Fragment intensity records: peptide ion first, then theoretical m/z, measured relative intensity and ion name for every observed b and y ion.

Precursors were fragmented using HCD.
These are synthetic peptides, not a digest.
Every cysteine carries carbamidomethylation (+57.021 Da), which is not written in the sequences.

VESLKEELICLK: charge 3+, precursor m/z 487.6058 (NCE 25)
(147.113,2%) [y(1)] (229.118,22%) [b(2)] (260.197,2%) [y(2)] (420.228,6%) [y(3)] (516.792,12%) [y(8)++]
(533.312,7%) [y(4)] (573.334,4%) [y(9)++] (616.850,100%) [y(10)++] (646.396,3%) [y(5)] (681.371,50%) [y(11)++]
(775.438,3%) [y(6)] (815.415,2%) [b(7)] (904.481,5%) [y(7)] (1032.576,2%) [y(8)]

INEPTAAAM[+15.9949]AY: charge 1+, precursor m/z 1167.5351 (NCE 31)
(228.134,22%) [b(2)] (357.177,59%) [b(3)] (400.154,38%) [y(3)] (471.191,20%) [y(4)] (542.228,12%) [y(5)]
(613.265,24%) [y(6)] (626.314,43%) [b(6)] (697.352,66%) [b(7)] (768.389,56%) [b(8)] (811.365,100%) [y(8)]
(915.424,23%) [b(9)] (986.461,13%) [b(10)]

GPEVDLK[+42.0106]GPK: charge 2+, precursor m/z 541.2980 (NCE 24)
(147.113,1%) [y(1)] (155.081,40%) [b(2)] (244.166,7%) [y(2)] (284.124,69%) [b(3)] (301.187,37%) [y(3)]
(383.193,24%) [b(4)] (464.261,1%) [y(8)++] (471.293,13%) [y(4)] (498.219,9%) [b(5)] (512.787,37%) [y(9)++]
(584.377,21%) [y(5)] (611.304,5%) [b(6)] (699.404,100%) [y(6)] (781.409,14%) [b(7)] (798.472,87%) [y(7)]
(838.430,4%) [b(8)] (927.515,60%) [y(8)]

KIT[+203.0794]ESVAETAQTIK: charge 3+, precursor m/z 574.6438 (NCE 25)
(147.113,32%) [y(1)] (242.186,43%) [b(2)] (260.197,17%) [y(2)] (331.198,7%) [y(6)++] (361.245,29%) [y(3)]
(395.719,2%) [y(7)++] (431.237,3%) [y(8)++] (489.303,23%) [y(4)] (524.288,2%) [y(10)++] (560.340,38%) [y(5)]
(661.388,62%) [y(6)] (790.430,56%) [y(7)] (861.456,100%) [b(6)] (960.536,29%) [y(9)] (1047.568,49%) [y(10)]
(1176.611,18%) [y(11)]

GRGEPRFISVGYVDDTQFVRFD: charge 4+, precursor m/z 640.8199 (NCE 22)
(134.045,19%) [y(1)] (219.111,14%) [y(3)++] (281.113,19%) [y(2)] (342.179,14%) [y(5)++] (406.208,8%) [y(6)++]
(437.214,50%) [y(3)] (456.732,8%) [y(7)++] (473.589,11%) [b(13)+++] (536.283,50%) [y(4)] (550.304,11%) [b(10)++]
(578.815,25%) [b(11)++] (583.957,39%) [b(16)+++] (660.346,92%) [b(12)++] (675.666,6%) [b(18)+++] (683.351,89%) [y(5)]
(709.881,100%) [b(13)++] (760.722,47%) [b(20)+++] (767.394,31%) [b(14)++] (811.410,31%) [y(6)] (824.908,53%) [b(15)++]
(875.431,22%) [b(16)++] (912.457,6%) [y(7)] (939.461,28%) [b(17)++] (1000.532,6%) [b(9)] (1012.995,8%) [b(18)++]
(1142.511,8%) [y(9)]